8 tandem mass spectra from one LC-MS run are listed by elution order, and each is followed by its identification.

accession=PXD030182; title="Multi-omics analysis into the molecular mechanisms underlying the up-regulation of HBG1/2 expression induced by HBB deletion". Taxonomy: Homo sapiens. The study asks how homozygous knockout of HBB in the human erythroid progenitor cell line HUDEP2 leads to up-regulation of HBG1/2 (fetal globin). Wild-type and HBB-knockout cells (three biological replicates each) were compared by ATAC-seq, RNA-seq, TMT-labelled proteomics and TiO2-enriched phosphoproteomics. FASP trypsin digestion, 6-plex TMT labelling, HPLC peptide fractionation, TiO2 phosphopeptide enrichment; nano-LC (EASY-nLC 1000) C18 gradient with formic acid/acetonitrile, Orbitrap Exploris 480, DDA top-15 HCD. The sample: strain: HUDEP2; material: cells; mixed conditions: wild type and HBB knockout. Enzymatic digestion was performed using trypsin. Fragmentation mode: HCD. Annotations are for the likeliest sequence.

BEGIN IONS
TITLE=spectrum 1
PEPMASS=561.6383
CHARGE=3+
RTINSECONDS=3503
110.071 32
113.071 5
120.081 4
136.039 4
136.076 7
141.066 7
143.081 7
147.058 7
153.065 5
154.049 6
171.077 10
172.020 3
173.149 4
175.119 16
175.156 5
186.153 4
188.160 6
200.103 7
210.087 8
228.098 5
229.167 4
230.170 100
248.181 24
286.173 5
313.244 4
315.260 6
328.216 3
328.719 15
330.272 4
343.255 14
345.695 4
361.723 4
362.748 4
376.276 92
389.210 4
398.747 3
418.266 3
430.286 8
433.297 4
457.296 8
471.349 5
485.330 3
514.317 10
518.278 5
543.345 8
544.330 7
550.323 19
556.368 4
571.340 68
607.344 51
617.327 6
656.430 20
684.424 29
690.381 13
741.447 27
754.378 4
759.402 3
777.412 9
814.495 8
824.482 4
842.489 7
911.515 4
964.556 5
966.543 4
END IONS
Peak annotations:
m/z 376.276: y1 +K[+229.1629]
m/z 550.323: y2 +C[+71.0371]
m/z 607.344: y3 +G
m/z 754.378: y4 +M[+15.9949]
m/z 343.255: b1 +[+229.1629]-L
m/z 457.296: b2 +N
m/z 514.317: b3 +G
m/z 571.340: b4 +G
m/z 684.424: b5 +L
m/z 741.447: b6 +G
m/z 842.489: b7 +T
m/z 690.381: y4-CH4SO
m/z 777.412: y5-CH4SO
m/z 824.482: b7-H2O
m/z 911.515: b8-H2O
m/z 315.260: a1
m/z 543.345: a4
m/z 656.430: a5
m/z 814.495: a7
m/z 230.170: cleaved tag
Interpretation: [+229.1629]-LNGGLGTSM[+15.9949]GC[+71.0371]K[+229.1629] - highly likely, 90%

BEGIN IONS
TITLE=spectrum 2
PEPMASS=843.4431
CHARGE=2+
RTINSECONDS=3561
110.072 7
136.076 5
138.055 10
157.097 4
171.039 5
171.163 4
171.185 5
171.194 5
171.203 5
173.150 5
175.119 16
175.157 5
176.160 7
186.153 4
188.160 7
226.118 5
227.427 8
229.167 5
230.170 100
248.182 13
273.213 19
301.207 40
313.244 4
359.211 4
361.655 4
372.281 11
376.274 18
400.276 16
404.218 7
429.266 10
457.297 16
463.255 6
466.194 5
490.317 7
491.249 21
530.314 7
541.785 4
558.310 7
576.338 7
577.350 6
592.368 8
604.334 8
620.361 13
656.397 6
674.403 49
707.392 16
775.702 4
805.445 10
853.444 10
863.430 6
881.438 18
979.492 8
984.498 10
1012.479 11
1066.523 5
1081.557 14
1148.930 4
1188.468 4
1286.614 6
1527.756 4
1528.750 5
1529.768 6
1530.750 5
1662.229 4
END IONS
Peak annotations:
m/z 376.274: y1 +K[+229.1629]
m/z 490.317: y2 +N
m/z 577.350: y3 +S
m/z 674.403: y4 +P
m/z 805.445: y5 +M
m/z 979.492: y6 +C[+71.0371]
m/z 1066.523: y7 +S
m/z 1286.614: y9 +GY
m/z 301.207: b1 +[+229.1629]-A
m/z 400.276: b2 +V
m/z 457.297: b3 +G
m/z 620.361: b4 +Y
m/z 707.392: b5 +S
m/z 881.438: b6 +C[+71.0371]
m/z 1012.479: b7 +M
m/z 656.397: y4-H2O
m/z 863.430: b6-H2O
m/z 273.213: a1
m/z 372.281: a2
m/z 592.368: a4
m/z 853.444: a6
m/z 157.097: internal VG
m/z 136.076: immonium Y
m/z 230.170: cleaved tag
Interpretation: [+229.1629]-AVGYSC[+71.0371]MPSNK[+229.1629] - highly likely, 90%

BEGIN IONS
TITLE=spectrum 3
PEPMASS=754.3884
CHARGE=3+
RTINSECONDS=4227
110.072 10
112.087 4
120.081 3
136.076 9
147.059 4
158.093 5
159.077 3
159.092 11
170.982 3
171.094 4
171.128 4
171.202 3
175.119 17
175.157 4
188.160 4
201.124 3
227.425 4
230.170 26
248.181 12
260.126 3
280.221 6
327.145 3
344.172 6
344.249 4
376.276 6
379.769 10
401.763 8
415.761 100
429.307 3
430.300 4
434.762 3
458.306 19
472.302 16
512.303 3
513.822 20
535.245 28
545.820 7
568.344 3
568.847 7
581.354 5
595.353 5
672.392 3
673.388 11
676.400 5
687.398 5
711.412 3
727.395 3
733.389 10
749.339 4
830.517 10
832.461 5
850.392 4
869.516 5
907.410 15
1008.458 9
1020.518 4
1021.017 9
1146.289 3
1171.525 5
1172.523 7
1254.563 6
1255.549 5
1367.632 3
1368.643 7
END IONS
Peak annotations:
m/z 175.119: y1 +R
m/z 535.245: y3 +C[+71.0371]W
m/z 749.339: y5 +VD
m/z 850.392: y6 +T
m/z 907.410: y7 +G
m/z 1008.458: y8 +T
m/z 1171.525: y9 +Y
m/z 830.517: b4
m/z 415.761: b4++
m/z 472.302: b5++ +I
m/z 545.820: b6++ +M[+15.9949]
m/z 158.093: y1-NH3
m/z 344.172: y2-NH3
m/z 1254.563: y10-CH4SO
m/z 159.077: internal TG
m/z 201.124: internal TV
m/z 260.126: internal TGT
m/z 112.087: immonium R-NH3
m/z 136.076: immonium Y
m/z 159.092: immonium W
m/z 230.170: cleaved tag
m/z 1172.523: y9 13C
Interpretation: [+229.1629]-K[+229.1629]GADIM[+15.9949]YTGTVDC[+71.0371]WR - highly likely, 90%

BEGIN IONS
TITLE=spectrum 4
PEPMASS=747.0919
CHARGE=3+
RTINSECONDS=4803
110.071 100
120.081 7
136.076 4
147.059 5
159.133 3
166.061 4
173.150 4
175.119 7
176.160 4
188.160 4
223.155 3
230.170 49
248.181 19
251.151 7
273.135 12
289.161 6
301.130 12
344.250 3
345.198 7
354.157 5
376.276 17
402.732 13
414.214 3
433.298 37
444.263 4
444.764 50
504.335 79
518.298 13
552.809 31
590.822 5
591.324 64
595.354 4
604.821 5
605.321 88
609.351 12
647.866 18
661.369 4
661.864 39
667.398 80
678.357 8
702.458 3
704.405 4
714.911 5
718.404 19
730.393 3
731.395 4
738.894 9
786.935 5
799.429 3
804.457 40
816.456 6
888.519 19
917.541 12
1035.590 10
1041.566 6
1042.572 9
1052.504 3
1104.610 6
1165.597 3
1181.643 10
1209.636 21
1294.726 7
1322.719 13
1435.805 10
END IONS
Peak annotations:
m/z 376.276: y1 +K[+229.1629]
m/z 433.298: y2 +G
m/z 504.335: y3 +A
m/z 667.398: y4 +Y
m/z 804.457: y5 +H
m/z 402.732: y5++
m/z 917.541: y6 +I
m/z 345.198: b1 +[+229.1629]-D
m/z 702.458: b2 +K[+229.1629]
m/z 888.519: b4 +AD
m/z 444.764: b4++
m/z 1035.590: b5 +F
m/z 518.298: b5++
m/z 1209.636: b6 +C[+71.0371]
m/z 605.321: b6++
m/z 1322.719: b7 +I
m/z 661.864: b7++
m/z 1435.805: b8 +I
m/z 718.404: b8++
m/z 786.935: b9++ +H
m/z 1181.643: a6
m/z 1294.726: a7
m/z 223.155: internal IH-CO
m/z 251.151: internal IH
m/z 273.135: internal HY-CO
m/z 301.130: internal HY
m/z 414.214: internal IHY
m/z 110.071: immonium H
m/z 120.081: immonium F
m/z 136.076: immonium Y
m/z 230.170: cleaved tag
Interpretation: [+229.1629]-DK[+229.1629]ADFC[+71.0371]IIHYAGK[+229.1629] - highly likely, 90%

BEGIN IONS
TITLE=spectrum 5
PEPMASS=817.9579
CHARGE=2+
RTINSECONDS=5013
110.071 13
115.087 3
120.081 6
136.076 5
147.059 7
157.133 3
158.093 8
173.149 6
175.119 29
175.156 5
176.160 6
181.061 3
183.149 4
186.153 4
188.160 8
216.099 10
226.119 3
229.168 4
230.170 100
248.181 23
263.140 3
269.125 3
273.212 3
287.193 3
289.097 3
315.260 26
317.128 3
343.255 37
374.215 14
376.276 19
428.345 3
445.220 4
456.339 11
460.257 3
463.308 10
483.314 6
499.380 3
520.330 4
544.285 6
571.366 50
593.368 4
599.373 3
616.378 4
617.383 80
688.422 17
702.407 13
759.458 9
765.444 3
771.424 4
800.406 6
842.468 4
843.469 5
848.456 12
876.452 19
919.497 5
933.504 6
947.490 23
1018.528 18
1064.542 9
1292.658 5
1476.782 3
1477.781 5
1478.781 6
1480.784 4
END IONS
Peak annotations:
m/z 376.276: y1 +K[+229.1629]
m/z 463.308: y2 +S
m/z 520.330: y3 +G
m/z 617.383: y4 +P
m/z 688.422: y5 +A
m/z 759.458: y6 +A
m/z 933.504: y7 +C[+71.0371]
m/z 1064.542: y8 +M
m/z 1292.658: y10 +LD
m/z 343.255: b1 +[+229.1629]-I
m/z 456.339: b2 +L
m/z 571.366: b3 +D
m/z 702.407: b4 +M
m/z 876.452: b5 +C[+71.0371]
m/z 947.490: b6 +A
m/z 1018.528: b7 +A
m/z 599.373: y4-H2O
m/z 315.260: a1
m/z 428.345: a2
m/z 848.456: a5
m/z 919.497: a6
m/z 226.119: internal APG
m/z 317.128: internal C[+71.0371]AA
m/z 230.170: cleaved tag
Interpretation: [+229.1629]-ILDMC[+71.0371]AAPGSK[+229.1629] - highly likely, 90%

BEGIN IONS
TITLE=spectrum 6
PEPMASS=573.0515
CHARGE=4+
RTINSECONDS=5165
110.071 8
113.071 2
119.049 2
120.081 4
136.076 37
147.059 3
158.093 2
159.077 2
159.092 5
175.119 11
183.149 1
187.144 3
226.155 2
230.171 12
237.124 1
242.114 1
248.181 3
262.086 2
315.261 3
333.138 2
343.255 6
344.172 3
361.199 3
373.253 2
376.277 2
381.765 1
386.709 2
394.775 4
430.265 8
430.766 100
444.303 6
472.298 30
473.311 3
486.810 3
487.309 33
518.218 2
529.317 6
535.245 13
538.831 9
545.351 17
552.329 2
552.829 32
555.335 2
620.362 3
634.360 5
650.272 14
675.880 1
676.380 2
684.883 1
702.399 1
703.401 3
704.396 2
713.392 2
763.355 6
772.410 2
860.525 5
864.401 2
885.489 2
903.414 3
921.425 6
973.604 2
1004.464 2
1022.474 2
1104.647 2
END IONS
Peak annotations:
m/z 175.119: y1 +R
m/z 361.199: y2 +W
m/z 535.245: y3 +C[+71.0371]
m/z 650.272: y4 +D
m/z 763.355: y5 +L
m/z 864.401: y6 +T
m/z 921.425: y7 +G
m/z 1022.474: y8 +T
m/z 373.253: b3++ +[+229.1629]-K[+229.1629]GT
m/z 860.525: b4 +D
m/z 430.766: b4++
m/z 973.604: b5 +I
m/z 487.309: b5++
m/z 1104.647: b6 +M
m/z 552.829: b6++
m/z 634.360: b7++ +Y
m/z 684.883: b8++ +T
m/z 713.392: b9++ +G
m/z 158.093: y1-NH3
m/z 344.172: y2-NH3
m/z 518.218: y3-NH3
m/z 903.414: y7-H2O
m/z 1004.464: y8-H2O
m/z 675.880: b8-H2O++
m/z 704.396: b9-H2O++
m/z 159.077: internal GT
m/z 136.076: immonium Y
m/z 159.092: immonium W
m/z 230.171: cleaved tag
m/z 676.380: b8-H2O++ 13C
Interpretation: [+229.1629]-K[+229.1629]GTDIMYTGTLDC[+71.0371]WR - highly likely, 90%

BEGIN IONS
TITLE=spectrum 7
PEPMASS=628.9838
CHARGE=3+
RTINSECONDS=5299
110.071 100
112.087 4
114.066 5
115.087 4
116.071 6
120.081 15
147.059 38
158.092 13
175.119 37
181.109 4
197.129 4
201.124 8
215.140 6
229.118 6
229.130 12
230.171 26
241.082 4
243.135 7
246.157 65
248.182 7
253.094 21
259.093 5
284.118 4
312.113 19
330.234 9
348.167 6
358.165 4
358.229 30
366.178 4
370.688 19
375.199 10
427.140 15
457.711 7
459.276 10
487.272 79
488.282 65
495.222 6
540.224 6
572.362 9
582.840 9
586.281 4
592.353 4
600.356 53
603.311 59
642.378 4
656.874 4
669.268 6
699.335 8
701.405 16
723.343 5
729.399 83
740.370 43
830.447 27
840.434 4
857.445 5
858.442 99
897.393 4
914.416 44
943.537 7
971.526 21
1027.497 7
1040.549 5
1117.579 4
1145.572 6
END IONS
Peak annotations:
m/z 175.119: y1 +R
m/z 246.157: y2 +A
m/z 375.199: y3 +E
m/z 488.282: y4 +L
m/z 603.311: y5 +D
m/z 740.370: y6 +H
m/z 370.688: y6++
m/z 914.416: y7 +C[+71.0371]
m/z 457.711: y7++
m/z 1027.497: y8 +I
m/z 358.229: b1 +[+229.1629]-Q
m/z 487.272: b2 +E
m/z 600.356: b3 +L
m/z 729.399: b4 +E
m/z 858.442: b5 +E
m/z 971.526: b6 +I
m/z 1145.572: b7 +C[+71.0371]
m/z 699.335: b9++ +HD
m/z 158.092: y1-NH3
m/z 229.130: y2-NH3
m/z 586.281: y5-NH3
m/z 723.343: y6-NH3
m/z 897.393: y7-NH3
m/z 840.434: b5-H2O
m/z 330.234: a1
m/z 459.276: a2
m/z 572.362: a3
m/z 701.405: a4
m/z 830.447: a5
m/z 943.537: a6
m/z 1117.579: a7
m/z 201.124: internal DL-CO
m/z 215.140: internal EL-CO
m/z 229.118: internal DL
m/z 241.082: internal EE-H2O
m/z 243.135: internal EL
m/z 253.094: internal HD
m/z 259.093: internal EE
m/z 284.118: internal C[+71.0371]H-CO
m/z 312.113: internal C[+71.0371]H
m/z 366.178: internal HDL
m/z 427.140: internal C[+71.0371]HD
m/z 495.222: internal HDLE
m/z 540.224: internal IC[+71.0371]HD
m/z 110.071: immonium H
m/z 112.087: immonium R-NH3
m/z 230.171: cleaved tag
Interpretation: [+229.1629]-QELEEIC[+71.0371]HDLEAR - highly likely, 90%

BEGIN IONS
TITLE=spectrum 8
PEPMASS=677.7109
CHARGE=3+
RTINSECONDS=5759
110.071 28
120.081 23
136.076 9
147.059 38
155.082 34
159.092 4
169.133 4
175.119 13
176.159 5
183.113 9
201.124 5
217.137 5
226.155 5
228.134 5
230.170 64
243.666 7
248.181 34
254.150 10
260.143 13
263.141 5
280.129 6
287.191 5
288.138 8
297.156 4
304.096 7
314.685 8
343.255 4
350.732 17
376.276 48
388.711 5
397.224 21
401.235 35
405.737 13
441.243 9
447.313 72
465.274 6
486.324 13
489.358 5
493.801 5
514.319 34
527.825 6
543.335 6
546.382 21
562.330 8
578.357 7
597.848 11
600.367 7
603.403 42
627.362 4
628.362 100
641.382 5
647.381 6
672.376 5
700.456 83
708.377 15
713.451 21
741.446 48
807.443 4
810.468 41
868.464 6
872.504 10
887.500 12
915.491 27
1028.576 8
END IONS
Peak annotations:
m/z 376.276: y1 +K[+229.1629]
m/z 447.313: y2 +A
m/z 546.382: y3 +V
m/z 603.403: y4 +G
m/z 700.456: y5 +P
m/z 350.732: y5++
m/z 872.504: y7 +GD
m/z 287.191: b1 +[+229.1629]-G
m/z 401.235: b2 +N
m/z 514.319: b3 +I
m/z 628.362: b4 +N
m/z 741.446: b5 +I
m/z 915.491: b6 +C[+71.0371]
m/z 1028.576: b7 +L
m/z 486.324: a3
m/z 600.367: a4
m/z 713.451: a5
m/z 887.500: a6
m/z 155.082: internal PG
m/z 228.134: internal NI
m/z 254.150: internal PGV
m/z 260.143: internal IC[+71.0371]-CO
m/z 288.138: internal IC[+71.0371]
m/z 304.096: internal MGD
m/z 230.170: cleaved tag
Interpretation: [+229.1629]-GNINIC[+71.0371]LMGDPGVAK[+229.1629] - highly likely, 90%